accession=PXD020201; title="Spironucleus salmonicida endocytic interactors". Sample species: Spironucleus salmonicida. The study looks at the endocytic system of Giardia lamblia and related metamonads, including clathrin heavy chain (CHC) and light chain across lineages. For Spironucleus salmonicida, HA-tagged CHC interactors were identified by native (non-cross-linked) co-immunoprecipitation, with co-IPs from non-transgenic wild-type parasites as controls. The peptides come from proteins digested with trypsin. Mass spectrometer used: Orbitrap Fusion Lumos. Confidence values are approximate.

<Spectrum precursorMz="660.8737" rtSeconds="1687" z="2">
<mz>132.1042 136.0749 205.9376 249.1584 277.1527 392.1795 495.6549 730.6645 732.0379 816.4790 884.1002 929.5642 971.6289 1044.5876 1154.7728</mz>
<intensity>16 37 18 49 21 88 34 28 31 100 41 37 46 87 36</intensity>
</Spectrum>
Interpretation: LYDIAEDLIKK
Est. probability: 0.90
Modifications: none
Elemental formula: C61H101N13O19
Calculated mass: 1319.7337 Da
Precursor error: -0.6 ppm
Share of listed intensity explained: 63%
Bonds covered: 3 of 10
Protein match: glutamine--tRNA ligase (SS50377_18464, V6LCI5)
Position in protein: 277-287
Taxon: Spironucleus salmonicida
Order not fixed by the main ion series: L1-Y2, A5-K11
Peaks accounted for: imm Y 136.07 | a2+ 249.16 | b2+ 277.15 | b3+ 392.18 | y7+ 816.48 | y8+ 929.56 | y9+ 1044.59